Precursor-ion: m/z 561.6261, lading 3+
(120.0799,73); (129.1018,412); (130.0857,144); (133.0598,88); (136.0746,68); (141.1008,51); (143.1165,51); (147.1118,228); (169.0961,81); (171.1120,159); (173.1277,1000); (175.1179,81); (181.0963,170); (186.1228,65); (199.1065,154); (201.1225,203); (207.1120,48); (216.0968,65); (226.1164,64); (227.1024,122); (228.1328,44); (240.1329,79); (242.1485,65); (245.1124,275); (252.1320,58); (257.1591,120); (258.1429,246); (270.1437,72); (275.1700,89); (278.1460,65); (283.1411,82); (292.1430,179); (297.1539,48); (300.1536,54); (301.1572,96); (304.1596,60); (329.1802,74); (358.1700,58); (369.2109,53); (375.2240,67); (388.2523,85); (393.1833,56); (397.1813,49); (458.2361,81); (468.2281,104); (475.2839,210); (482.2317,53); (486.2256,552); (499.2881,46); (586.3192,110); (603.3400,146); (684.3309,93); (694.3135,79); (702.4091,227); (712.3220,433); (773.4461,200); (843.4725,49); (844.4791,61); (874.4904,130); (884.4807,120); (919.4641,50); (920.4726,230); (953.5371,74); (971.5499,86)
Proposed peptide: DGGKGAPEPTAVQSLQK
Match confidence: very high, 99%
Modified residues: none
Formula: C71H119N21O26
Theoretical neutral mass: 1681.8635 Da
Mass error: -4.2 ppm
Explained intensity: 78%
Bonds covered: 12 of 16
From protein: Outer membrane lipoprotein BamD-like domain-containing protein (NITMOv2_2231, A0A0K2GDF4)
Position in protein: 190-206
Organism: Nitrospira moscoviensis
Measured neutral mass: 1681.856 Da
Explained peaks:
129.1018,y1-H2O+
130.0857,y1-NH3+
141.1008,int AP-CO
143.1165,int AV-CO
147.1118,y1+
169.0961,int AP
171.1120,int AV
173.1277,int SL-CO
181.0963,int PT-H2O
186.1228,int GK
199.1065,int PT
201.1225,int SL
216.0968,int QS
226.1164,int GAP
227.1024,int PE
228.1328,int VQ
242.1485,int LQ
252.1320,int PTA-H2O
257.1591,y2-H2O+
258.1429,y2-NH3+
270.1437,int PTA
275.1700,y2+
283.1411,b7-H2O++
292.1430,b7++
329.1802,int QSL
358.1700,b4+
369.2109,int PTAV
388.2523,y3+
397.1813,b5-H2O+
475.2839,y4+
482.2317,b11-H2O++
486.2256,b6+
586.3192,y5-NH3+
603.3400,y5+
684.3309,a8+
694.3135,b8-H2O+
702.4091,y6+
712.3220,b8+
773.4461,y7+
874.4904,y8+
953.5371,y9-H2O+
971.5499,y9+

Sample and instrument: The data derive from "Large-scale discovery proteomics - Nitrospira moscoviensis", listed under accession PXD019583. The sample was prepared from Nitrospira moscoviensis. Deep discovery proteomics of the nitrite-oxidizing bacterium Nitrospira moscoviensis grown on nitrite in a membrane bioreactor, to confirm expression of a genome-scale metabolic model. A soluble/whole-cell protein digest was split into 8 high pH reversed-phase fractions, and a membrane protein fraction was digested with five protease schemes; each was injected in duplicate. Sample conditions: run type: fraction series; strain: M-1; genome: NZ_CP011801.1; material: cells; medium: NOB mineral salts medium with nitrite; setting: membrane bioreactor, steady state; extract: soluble protein fraction, high pH reversed-phase fractionated; fraction: high pH fraction 2. The enzyme used for digestion was trypsin. These spectra were measured on Q Exactive.